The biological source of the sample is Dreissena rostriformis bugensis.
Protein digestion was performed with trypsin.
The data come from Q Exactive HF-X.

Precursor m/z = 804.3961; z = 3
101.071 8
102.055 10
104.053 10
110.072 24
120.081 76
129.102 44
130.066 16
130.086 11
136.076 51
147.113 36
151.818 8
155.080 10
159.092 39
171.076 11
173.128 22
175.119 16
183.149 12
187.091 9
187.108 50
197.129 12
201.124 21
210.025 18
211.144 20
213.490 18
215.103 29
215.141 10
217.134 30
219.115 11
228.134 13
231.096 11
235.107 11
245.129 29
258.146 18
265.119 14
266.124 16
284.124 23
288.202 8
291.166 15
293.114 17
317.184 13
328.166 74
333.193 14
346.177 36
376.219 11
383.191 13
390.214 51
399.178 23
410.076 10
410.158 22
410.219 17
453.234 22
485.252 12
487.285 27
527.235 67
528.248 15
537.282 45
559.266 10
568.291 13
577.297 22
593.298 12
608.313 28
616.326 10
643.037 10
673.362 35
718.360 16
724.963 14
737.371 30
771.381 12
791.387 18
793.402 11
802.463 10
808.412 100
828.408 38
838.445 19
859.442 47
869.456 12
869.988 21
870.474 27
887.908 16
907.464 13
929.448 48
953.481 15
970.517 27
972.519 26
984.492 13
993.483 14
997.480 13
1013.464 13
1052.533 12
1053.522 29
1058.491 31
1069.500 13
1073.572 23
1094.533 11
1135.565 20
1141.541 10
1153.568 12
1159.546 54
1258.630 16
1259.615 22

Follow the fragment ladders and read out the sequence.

The 3+ precursor ion, m/z 804.3961, has neutral mass 2410.166 Da.

y series | from C-terminus | start H2O + H+ (19.018):
y1 147.113: +128.095 = K
y2 333.193: +186.080 = W
y3 390.214: +57.021 = G
y4 537.282: +147.068 = F
y5 608.313: +71.031 = A
y6 771.381: +163.068 = Y
y7 828.408: +57.027 = G
y8 929.448: +101.040 = T
y9 1058.491: +129.043 = E
y10 1159.546: +101.055 = T
y11 1258.630: +99.084 = V
Taking the last y ion from MH+ leaves 1152.54 = a stretch that the mass alone does not identify

b series, reading in from the N-terminus, initial value a proton (1.007):
b(n) 399.178: +398.171 = a stretch that the mass alone does not identify
b(n) 527.235: +128.057 = Q
b(n) 737.371: +210.136 = a gap (could be L/I + P, in either order)
b(n) 808.412: +71.041 = A
b(n) 1052.533: +244.121 = a gap (could be F + P, or L/I + M, in either order)
b(n) 1153.568: +101.035 = T

From these steps alone: <398.171>Q<210.136>A<244.121>TVTETGYAFGWK.

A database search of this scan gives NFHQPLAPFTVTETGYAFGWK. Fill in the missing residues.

398.171 Da is NFH, whose residues add up to 398.170.
210.136 Da is PL, whose residues add up to 210.137.
244.121 Da is PF, whose residues add up to 244.121.
The whole peptide comes to 2410.175 Da, against 2410.166 measured.

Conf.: confident
Assignments:
  101.071 imm. Q
  102.055 imm. E
  110.072 imm. H
  120.081 imm. F
  129.102 y_1-H2O
  130.086 y_1-NH3
  136.076 imm. Y
  147.113 y_1
  159.092 imm. W
  173.128 int(TV-CO)
  183.149 int(PL-CO)
  201.124 int(TV)
  211.144 int(PL)
  217.134 int(PF-CO)
  219.115 int(AF)
  231.096 int(TE)
  235.107 int(YA)
  245.129 int(PF)
  266.124 int(HQ)
  328.166 int(PFT-H2O)
  333.193 y_2
  346.177 int(PFT)
  390.214 y_3
  399.178 b_3
  453.234 b_8(2+)
  527.235 b_4
  537.282 y_4
  568.291 b_10-H2O(2+)
  577.297 b_10(2+)
  608.313 y_5
  737.371 b_6
  771.381 y_6
  791.387 b_7-NH3
  793.402 y_14-H2O(2+)
  808.412 b_7
  828.408 y_7
  929.448 y_8
  1052.533 b_9
  1058.491 y_9
  1135.565 b_10-H2O
  1141.541 y_10-H2O
  1153.568 b_10
  1159.546 y_10
  1258.630 y_11